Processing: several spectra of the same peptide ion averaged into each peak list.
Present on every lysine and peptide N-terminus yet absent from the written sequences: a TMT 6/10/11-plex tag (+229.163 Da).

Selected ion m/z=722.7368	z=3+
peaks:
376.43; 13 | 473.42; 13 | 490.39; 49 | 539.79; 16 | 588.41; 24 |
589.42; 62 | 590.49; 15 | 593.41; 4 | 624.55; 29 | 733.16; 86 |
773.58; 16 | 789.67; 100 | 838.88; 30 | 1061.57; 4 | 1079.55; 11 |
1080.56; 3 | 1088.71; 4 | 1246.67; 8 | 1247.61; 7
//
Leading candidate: VRDEEGYPAFALVNK (99%)
Mods: only the fixed ones
Elemental formula: C93[13C]8H158N22[15N]2O28
Matched intensity: 90%
Bonds covered: 8 of 14
Residues whose order the peaks leave open: V1-Y7
What each peak is:
376.43  y1
473.42  y2-NH3
490.39  y2
539.79  b7++
588.41  b8++
589.42  y3
590.49  y3 iso1
733.16  b11++
773.58  y5
789.67  b12++
838.88  b13++
1061.57  b7-NH3
1088.71  y8
1246.67  b9
1247.61  b9 iso1

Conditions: Organism: Zea mays. Fragmentation type: CID. The fragment scans are low resolution (about ±0.5 m/z).